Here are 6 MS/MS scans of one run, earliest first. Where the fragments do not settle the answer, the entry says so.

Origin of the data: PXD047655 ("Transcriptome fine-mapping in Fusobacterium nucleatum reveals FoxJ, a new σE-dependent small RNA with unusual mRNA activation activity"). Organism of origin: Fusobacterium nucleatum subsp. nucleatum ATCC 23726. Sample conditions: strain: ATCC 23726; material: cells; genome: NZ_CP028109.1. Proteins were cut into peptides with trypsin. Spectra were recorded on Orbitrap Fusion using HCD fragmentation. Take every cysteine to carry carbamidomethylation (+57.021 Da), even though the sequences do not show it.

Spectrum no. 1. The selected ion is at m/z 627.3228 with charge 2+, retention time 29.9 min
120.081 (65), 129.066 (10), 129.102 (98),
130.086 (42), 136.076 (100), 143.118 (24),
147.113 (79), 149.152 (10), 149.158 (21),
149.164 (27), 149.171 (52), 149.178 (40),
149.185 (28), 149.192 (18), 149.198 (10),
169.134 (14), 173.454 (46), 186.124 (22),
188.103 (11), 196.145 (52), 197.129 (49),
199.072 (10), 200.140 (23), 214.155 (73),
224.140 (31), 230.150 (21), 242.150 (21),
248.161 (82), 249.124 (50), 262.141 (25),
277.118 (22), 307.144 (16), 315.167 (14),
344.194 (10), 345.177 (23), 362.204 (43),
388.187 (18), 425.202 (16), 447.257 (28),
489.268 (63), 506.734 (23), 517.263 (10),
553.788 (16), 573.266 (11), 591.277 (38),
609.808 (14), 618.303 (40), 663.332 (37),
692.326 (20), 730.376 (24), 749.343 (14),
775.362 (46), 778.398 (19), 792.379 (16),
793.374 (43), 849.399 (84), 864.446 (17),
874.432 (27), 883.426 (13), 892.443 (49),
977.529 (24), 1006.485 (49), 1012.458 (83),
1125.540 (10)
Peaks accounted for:
- y1, 147.113
- y2, 248.161
- y3, 362.204
- y7, 778.398
- y9, 977.529
- y9^2, 489.268
- y10^2, 553.788
- b2, 277.118
- b5, 591.277
- b6, 692.326
- b7, 793.374
- b8, 892.443
- b9, 1006.485
- y1-H2O, 129.102
- y1-NH3, 130.086
- y2-H2O, 230.150
- y3-H2O, 344.194
- y3-NH3, 345.177
- b5-H2O, 573.266
- b7-H2O, 775.362
- b7-H2O^2, 388.187
- b8-H2O, 874.432
- a2, 249.124
- a8, 864.446
- int(GK[+14.0157]), 200.140
- int(GK[+14.0157]D), 315.167
- Imm-F, 120.081
Proposed sequence: FEGK[+14.0157]DTTVNTK
Probability correct: 85%

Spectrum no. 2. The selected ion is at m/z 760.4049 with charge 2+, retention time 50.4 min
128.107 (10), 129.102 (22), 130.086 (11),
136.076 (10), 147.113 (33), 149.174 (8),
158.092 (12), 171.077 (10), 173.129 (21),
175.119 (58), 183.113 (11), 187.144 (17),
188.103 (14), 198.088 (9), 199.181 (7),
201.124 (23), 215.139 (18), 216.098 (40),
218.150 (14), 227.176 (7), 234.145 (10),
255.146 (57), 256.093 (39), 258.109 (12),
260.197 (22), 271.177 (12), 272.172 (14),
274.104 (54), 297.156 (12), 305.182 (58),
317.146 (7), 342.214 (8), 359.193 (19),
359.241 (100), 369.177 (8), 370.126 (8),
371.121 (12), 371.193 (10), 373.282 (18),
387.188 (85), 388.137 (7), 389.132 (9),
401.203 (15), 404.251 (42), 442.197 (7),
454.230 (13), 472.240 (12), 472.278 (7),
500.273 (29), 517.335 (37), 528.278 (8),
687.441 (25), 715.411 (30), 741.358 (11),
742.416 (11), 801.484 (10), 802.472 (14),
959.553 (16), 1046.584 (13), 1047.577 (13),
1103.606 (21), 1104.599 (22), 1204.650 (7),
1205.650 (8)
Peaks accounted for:
- y1, 147.113
- y2, 218.150
- y3, 305.182
- y4, 404.251
- y5, 517.335
- y7, 687.441
- y8, 801.484
- y10, 959.553
- y11, 1046.584
- y12, 1103.606
- y13, 1204.650
- b2, 201.124
- y1-H2O, 129.102
- y1-NH3, 130.086
- b2-H2O, 183.113
- b3-H2O, 297.156
- a2, 173.129
- int(TNT), 317.146
- y12 13C, 1104.599
- y13 13C, 1205.650
Proposed sequence: VTNTGSGTNGIIVSAK via the M+1 peak
Probability correct: 55%
Other candidates: VTN[+0.9840]TGSGTNGIIVSAK 30%
Deamidation and a 13C precursor both add about 1 Da.

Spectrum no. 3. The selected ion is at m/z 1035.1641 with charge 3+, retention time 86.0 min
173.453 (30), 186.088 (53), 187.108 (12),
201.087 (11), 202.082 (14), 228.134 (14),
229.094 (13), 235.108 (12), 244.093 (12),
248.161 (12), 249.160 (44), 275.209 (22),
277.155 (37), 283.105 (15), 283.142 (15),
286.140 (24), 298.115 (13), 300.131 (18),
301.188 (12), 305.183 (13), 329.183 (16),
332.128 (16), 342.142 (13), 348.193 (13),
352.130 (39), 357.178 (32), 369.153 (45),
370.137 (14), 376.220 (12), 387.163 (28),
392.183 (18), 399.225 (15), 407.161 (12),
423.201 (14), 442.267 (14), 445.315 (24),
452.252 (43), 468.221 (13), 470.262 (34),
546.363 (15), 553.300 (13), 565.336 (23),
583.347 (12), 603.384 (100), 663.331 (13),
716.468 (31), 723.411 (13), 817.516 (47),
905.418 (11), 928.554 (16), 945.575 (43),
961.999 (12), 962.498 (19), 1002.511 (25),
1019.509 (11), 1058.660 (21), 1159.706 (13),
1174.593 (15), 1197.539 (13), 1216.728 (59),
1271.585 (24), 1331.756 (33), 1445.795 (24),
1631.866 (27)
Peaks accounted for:
- y2, 275.209
- y4, 445.315
- y5, 546.363
- y6, 603.384
- y7, 716.468
- y8, 817.516
- y9, 945.575
- y10, 1058.660
- y11, 1159.706
- y12, 1216.728
- y13, 1331.756
- y14, 1445.795
- y14^2, 723.411
- y16, 1631.866
- y19^2, 961.999
- b2, 186.088
- b3, 300.131
- b4, 387.163
- y9-NH3, 928.554
- b3-NH3, 283.105
- b4-H2O, 369.153
- b4-NH3, 370.137
- b5-H2O, 468.221
- int(SV), 187.108
- int(NS), 202.082
- int(NN), 229.094
- int(AY), 235.108
- int(EN), 244.093
- int(YL-CO), 249.160
- int(YL), 277.155
- int(IGTG), 329.183
- int(YLD), 392.183
- y19^2 13C, 962.498
Proposed sequence: ANNSVGMYLDNGAYGENN[+0.9840]GTIQTIGTGLKK via the M+2 peak
Probability correct: 90%

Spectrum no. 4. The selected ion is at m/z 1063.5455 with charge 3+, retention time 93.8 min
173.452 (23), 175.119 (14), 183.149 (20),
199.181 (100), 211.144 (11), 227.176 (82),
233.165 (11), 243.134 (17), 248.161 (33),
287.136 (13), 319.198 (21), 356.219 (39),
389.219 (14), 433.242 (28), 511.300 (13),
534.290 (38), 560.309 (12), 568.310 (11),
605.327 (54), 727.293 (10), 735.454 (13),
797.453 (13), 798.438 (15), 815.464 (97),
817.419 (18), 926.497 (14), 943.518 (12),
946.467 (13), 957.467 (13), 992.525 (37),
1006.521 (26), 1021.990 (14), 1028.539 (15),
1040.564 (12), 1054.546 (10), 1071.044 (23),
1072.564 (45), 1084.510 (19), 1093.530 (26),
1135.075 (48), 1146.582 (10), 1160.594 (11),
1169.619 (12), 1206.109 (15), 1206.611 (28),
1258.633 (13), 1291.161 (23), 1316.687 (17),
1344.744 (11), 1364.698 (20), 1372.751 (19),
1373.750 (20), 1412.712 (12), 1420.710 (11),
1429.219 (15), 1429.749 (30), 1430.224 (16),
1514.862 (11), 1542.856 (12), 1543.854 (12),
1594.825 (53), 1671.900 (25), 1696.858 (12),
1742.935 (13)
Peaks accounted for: nothing assigned
Proposed sequence: not identified

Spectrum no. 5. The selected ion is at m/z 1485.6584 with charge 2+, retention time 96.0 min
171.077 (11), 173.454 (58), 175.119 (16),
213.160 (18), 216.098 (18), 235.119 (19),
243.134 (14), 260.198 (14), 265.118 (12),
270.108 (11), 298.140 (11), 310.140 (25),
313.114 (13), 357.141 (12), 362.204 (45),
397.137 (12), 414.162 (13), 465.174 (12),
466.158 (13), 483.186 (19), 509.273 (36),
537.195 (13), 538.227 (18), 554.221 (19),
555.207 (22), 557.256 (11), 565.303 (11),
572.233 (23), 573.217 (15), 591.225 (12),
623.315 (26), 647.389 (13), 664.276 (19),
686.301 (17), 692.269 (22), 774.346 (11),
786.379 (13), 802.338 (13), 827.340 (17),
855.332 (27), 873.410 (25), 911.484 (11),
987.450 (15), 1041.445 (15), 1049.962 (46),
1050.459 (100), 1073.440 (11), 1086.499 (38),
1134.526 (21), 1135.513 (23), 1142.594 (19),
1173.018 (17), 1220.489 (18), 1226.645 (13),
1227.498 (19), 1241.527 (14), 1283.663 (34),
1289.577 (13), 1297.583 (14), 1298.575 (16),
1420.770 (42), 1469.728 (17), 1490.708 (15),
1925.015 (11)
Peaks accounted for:
- y4, 362.204
- y5, 509.273
- y6, 623.315
- y7, 786.379
- y8, 873.410
- y9, 987.450
- y10, 1134.526
- y11, 1297.583
- y19^2, 1050.459
- y19-H2O^2, 1041.445
- b3-H2O, 313.114
- b4-H2O, 414.162
- b6-H2O, 572.233
- b6-NH3, 573.217
- b7-NH3, 686.301
- int(GGT), 216.098
- int(PDG), 270.108
- int(PPD), 310.140
- y11 13C, 1298.575
Proposed sequence: ESNTSALPAPPDGGN[+0.9840]TYYFNSYNFGGTK
Probability correct: 30%
Other candidates: ESNTSALPAPPDGGNTYYFNSYNFGGTK via the M+1 peak 5%

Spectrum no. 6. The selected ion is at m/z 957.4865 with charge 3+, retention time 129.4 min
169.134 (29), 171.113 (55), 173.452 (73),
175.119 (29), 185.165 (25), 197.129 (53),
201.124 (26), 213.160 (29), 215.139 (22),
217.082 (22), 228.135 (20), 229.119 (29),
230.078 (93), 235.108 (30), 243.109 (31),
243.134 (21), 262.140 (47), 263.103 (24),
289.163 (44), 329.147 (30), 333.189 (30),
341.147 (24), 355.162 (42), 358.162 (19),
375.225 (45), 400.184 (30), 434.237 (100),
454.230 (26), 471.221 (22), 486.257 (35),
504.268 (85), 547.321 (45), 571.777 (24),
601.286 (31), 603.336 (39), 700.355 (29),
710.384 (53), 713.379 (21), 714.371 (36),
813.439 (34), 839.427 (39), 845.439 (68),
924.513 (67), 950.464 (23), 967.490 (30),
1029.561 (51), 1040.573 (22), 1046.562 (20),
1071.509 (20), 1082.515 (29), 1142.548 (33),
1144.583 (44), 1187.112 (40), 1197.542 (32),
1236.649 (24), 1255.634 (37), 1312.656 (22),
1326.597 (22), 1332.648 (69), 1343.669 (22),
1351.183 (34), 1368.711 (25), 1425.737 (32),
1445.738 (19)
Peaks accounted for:
- y2, 262.140
- y3, 375.225
- y4, 504.268
- y5, 603.336
- y7, 845.439
- y9, 1029.561
- y10, 1144.583
- y12, 1332.648
- y13, 1445.738
- y21^2, 1187.112
- y22^2, 1236.649
- b2, 171.113
- b12, 1312.656
- b13, 1425.737
- b13^2, 713.379
- y4-H2O, 486.257
- y6-NH3, 714.371
- int(NVN[+0.9840]), 329.147
- int(EID), 358.162
- int(NQVE), 471.221
Proposed sequence: AVNNVN[+0.9840]TEIREALLGMDALNQVEIDK
Probability correct: 55%
Other candidates: AVNN[+0.9840]VNTEIREALLGMDALNQVEIDK 20%; AVN[+0.9840]NVNTEIREALLGMDALNQVEIDK 20%
The fragments leave the site open.